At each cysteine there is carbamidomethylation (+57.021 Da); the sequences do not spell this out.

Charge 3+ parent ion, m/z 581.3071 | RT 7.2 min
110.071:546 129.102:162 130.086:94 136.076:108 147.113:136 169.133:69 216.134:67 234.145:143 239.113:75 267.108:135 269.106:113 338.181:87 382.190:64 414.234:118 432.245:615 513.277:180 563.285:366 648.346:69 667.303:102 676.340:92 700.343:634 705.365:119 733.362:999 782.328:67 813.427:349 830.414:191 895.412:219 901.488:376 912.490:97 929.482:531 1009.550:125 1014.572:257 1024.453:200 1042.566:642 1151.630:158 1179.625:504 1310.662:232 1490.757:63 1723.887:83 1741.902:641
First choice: LRNEYGPVLHMPTSK
Match probability: 0.99
Error: +0.8 ppm | Matched intensity: 89% | Bonds covered: 10 of 14 | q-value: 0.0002 | Neutral mass: 1740.899 Da
Peaks accounted for:
immonium H	110.071
y1-H2O	129.102
y1-NH3	130.086
immonium Y	136.076
y1	147.113
y2-H2O	216.134
y2	234.145
int(HM)	269.106
int(LHM)	382.190
y4-H2O	414.234
y4	432.245
b4	513.277
y5	563.285
a5	648.346
b5	676.340
y6	700.343
a6	705.365
b6	733.362
y7	813.427
b7	830.414
a8	901.488
y8	912.490
b8	929.482
y9	1009.550
a9	1014.572
b9	1042.566
a10	1151.630
b10	1179.625
b11	1310.662
b13-H2O	1490.757
p	1741.902

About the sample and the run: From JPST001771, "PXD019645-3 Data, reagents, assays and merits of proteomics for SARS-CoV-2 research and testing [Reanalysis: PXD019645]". Recorded for this sample: material: cells. The digesting enzyme was trypsin. Measurements were performed with Orbitrap Fusion Lumos as the instrument.